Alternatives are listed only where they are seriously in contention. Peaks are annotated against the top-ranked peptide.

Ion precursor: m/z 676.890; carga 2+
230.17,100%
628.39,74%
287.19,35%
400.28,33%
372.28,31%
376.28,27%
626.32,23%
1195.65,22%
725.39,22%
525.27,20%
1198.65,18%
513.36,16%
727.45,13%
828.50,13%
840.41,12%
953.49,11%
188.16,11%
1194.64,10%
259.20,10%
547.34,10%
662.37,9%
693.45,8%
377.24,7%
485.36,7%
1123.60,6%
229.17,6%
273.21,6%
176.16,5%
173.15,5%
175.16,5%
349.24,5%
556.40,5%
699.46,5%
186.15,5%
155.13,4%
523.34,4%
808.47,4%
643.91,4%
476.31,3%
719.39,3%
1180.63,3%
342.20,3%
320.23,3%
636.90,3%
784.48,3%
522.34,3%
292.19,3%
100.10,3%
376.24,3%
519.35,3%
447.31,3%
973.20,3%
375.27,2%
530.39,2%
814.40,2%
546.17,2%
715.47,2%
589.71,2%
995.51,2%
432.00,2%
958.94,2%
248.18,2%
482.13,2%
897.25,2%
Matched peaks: 376.28 [y1] | 525.27 [y2] | 626.32 [y3] | 725.39 [y4] | 840.41 [y5] | 953.49 [y6] | 287.19 [b1] | 400.28 [b2] | 513.36 [b3] | 628.39 [b4] | 727.45 [b5] | 828.50 [b6] | 259.20 [a1] | 372.28 [a2] | 485.36 [a3] | 699.46 [a5] | 342.20 [internal-LLD] | 230.17 [whole tag]
Top hit: (tmt)-GLLDVTC(mmts)K(tmt) - near certain, 99%
Modifications: a TMT 6/10/11-plex tag on the N-terminus, methylthio (MMTS) blocking on C7 and a TMT 6/10/11-plex tag on K8; Formula: C53[13C]8H107N11[15N]2O16S2; Monoisotopic mass: 1351.7609 Da; Explained intensity: 67%; Bond coverage: 7 of 7; Source protein: S-phase kinase-associated protein 1 (SKP1, G1TTU6); Residues: 114-121; Taxon: Oryctolagus cuniculus; Order taken from the database: none

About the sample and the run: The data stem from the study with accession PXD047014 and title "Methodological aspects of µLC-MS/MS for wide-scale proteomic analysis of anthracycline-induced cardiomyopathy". The sample comes from Oryctolagus cuniculus. Conditions of this sample: strain: New Zealand White; material: left ventricular myocardium; tmt channels: daunorubicin-treated and saline control, 3 animals each. Cleaved with trypsin. Acquisition details: instrument Q Exactive, fragmentation HCD.